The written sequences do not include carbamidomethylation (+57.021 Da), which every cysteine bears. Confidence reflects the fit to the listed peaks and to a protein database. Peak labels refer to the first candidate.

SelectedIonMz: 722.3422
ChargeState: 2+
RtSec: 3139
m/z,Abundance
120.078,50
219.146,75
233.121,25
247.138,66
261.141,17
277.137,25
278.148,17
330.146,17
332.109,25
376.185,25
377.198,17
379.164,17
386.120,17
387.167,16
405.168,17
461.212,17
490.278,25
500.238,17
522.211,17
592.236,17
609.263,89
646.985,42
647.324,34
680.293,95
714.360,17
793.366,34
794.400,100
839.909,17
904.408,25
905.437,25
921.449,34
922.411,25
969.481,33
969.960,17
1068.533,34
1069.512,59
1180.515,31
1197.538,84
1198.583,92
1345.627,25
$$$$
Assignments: 680.293 is y6, 609.263 is y5, 1197.538 is y10, 219.146 is a2, 247.138 is b2, 120.078 is Imm-F, 793.366 is y7, 921.449 is y8, 1068.533 is y9, 1180.515 is y10-NH3, 376.185 is b3, 905.437 is b8-NH3, 332.109 is internal-SED, 904.408 is y8-NH3, 278.148 is y2, 405.168 is internal-EFQ, 461.212 is y8^2, 522.211 is y4, 592.236 is y5-NH3, 387.167 is internal-EFQ-H2O
Leading candidate: VFEFQLASEDMK 0.99
Mods: none; Calculated monoisotopic mass: 1442.6752 Da; Precursor error: -3.7 ppm; Residues the ladder does not order: V1-F2, E9-D10, M11-K12

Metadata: The peptides come from proteins digested with trypsin.